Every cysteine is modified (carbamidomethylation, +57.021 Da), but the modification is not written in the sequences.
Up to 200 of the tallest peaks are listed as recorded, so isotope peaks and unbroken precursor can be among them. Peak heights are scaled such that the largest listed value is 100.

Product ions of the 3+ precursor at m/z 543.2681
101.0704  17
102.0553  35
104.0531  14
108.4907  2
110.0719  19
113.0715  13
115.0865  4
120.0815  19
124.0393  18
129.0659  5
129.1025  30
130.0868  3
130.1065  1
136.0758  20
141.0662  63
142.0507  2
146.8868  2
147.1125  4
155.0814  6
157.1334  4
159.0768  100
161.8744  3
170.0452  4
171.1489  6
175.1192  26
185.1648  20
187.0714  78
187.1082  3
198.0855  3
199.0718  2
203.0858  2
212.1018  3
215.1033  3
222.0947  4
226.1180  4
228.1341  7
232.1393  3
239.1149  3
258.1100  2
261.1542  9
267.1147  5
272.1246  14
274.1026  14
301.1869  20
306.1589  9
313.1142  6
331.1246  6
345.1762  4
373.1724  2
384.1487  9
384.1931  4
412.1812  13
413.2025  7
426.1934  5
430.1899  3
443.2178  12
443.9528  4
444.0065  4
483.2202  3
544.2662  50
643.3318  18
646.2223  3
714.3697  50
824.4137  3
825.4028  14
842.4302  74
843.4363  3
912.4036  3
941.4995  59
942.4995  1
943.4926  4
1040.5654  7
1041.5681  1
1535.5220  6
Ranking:
  GEAGTGDVVQAVTHMR [0.99]
Mods: none
Molecular formula: C66H110N22O24S
Calculated monoisotopic mass: 1626.7784 Da
Error: +2.5 ppm
Intensity explained: 61%
Protein match: Pyridoxal 5'-phosphate synthase subunit PdxS (pdxS, A0A0B7GZH6)
Observed mass: 1626.782 Da
Residues the ladder does not order: G1-E2, G4-D7, V12-T13
Ion assignments: 101.0704 (imm. Q) | 102.0553 (imm. E) | 104.0531 (imm. M) | 110.0719 (imm. H) | 129.0659 (internal-AG) | 159.0768 (a2) | 175.1192 (y1) | 187.0714 (b2) | 187.1082 (internal-DV-28) | 215.1033 (internal-DV) | 228.1341 (internal-VQ) | 239.1149 (internal-TH) | 258.1100 (b3) | 272.1246 (internal-GDV) | 274.1026 (internal-TGD) | 306.1589 (y2) | 331.1246 (internal-GTGD) | 373.1724 (internal-TGDV) | 413.2025 (y7-17^2+) | 426.1934 (y3-17) | 443.2178 (y3) | 643.3318 (y5) | 714.3697 (y6) | 824.4137 (y7-18) | 825.4028 (y7-17) | 842.4302 (y7) | 843.4363 (y7 13C) | 941.4995 (y8) | 942.4995 (y8 13C) | 1040.5654 (y9) | 1041.5681 (y9 13C)

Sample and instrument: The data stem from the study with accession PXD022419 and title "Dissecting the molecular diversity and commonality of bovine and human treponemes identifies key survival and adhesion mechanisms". Sample details: material: cell pellet. Protein digestion was performed with trypsin. Recorded on Q Exactive.